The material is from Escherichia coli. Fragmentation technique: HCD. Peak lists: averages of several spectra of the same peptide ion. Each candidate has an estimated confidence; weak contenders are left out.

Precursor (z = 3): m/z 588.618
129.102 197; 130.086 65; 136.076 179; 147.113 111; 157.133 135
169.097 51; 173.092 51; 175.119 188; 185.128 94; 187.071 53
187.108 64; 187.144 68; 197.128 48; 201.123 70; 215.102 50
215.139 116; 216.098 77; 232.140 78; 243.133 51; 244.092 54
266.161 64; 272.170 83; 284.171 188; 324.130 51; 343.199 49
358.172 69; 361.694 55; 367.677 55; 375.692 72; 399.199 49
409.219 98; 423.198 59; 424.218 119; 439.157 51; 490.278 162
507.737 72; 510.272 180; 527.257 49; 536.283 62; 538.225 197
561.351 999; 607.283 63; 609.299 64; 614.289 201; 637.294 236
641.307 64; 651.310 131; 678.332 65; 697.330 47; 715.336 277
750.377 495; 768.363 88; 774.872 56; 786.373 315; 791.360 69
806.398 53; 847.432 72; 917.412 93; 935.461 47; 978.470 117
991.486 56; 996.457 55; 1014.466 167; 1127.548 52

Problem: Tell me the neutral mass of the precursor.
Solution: The calculation (m/z − 1.00728) × 3 returns 1762.832 Da.

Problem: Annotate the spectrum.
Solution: 147.113 y1, 284.171 y2, 399.199 y3, 527.257 y4, 614.289 y5, 715.336 y6, 358.172 y6^2+, 786.373 y7, 917.412 y8, 1014.466 y9, 507.737 y9^2+, 1127.548 y10, 215.102 b2, 538.225 b5, 637.294 b6, 750.377 b7, 375.692 b7^2+, 847.432 b8, 424.218 b8^2+, 978.470 b9, 129.102 y1-H2O, 130.086 y1-NH3, 266.161 y2-H2O, 697.330 y6-H2O, 768.363 y7-H2O, 996.457 y9-H2O, 187.108 a2, 609.299 a6, 173.092 AT internal, 187.071 GE internal, 216.098 SQ internal, 244.092 QD internal, 324.130 GEH internal, 423.198 GEHV internal, 439.157 DGEH internal

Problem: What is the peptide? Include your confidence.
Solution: VDGEHVLPMATSQDHK - 99%